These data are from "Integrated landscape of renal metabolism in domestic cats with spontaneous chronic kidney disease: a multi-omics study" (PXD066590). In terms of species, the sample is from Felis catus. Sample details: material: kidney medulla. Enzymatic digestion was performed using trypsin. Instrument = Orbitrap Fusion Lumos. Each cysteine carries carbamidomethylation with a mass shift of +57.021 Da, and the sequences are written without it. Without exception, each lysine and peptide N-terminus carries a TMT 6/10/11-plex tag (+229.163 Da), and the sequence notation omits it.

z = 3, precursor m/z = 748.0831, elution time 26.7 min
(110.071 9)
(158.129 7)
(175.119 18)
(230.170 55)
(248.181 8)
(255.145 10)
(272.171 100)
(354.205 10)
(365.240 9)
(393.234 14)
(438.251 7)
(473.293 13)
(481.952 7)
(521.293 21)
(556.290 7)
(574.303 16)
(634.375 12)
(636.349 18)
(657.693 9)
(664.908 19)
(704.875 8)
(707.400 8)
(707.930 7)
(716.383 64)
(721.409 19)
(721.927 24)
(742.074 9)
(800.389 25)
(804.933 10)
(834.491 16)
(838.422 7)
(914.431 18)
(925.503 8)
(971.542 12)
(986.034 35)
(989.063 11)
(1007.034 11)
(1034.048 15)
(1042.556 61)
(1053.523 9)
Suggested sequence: YQLSIHKNPNTSEPR, probability 0.99
Mods: only the fixed ones
Molecular formula: C93[13C]8H162N26[15N]2O29
Theoretical neutral mass: 2241.2272 Da
Error: +0.1 ppm
Matched intensity: 63%
Source protein: Sodium/potassium-transporting ATPase subunit alpha (ATP1A1, A0ABI8A2Q4)
Position in protein: 518-532
Species: Felis catus
Neutral mass: 2241.227 Da
Fragment matches:
| m/z | ion |
|---|---|
| 175.12 | y1 |
| 272.17 | y2 |
| 800.39 | y7 |
| 914.43 | y8 |
| 636.35 | y9++ |
| 704.88 | y10++ |
| 804.93 | y12++ |
| 925.50 | y14++ |
| 393.23 | b1 |
| 521.29 | b2 |
| 634.38 | b3 |
| 721.41 | b4 |
| 834.49 | b5 |
| 971.54 | b6 |
| 664.91 | b7++ |
| 721.93 | b8++ |
| 986.03 | b13++ |
| 255.15 | y2-NH3 |
| 365.24 | a1 |
| 742.07 | precursor-H2O+++ |
| 110.07 | Imm-H |
| 230.17 | whole tag |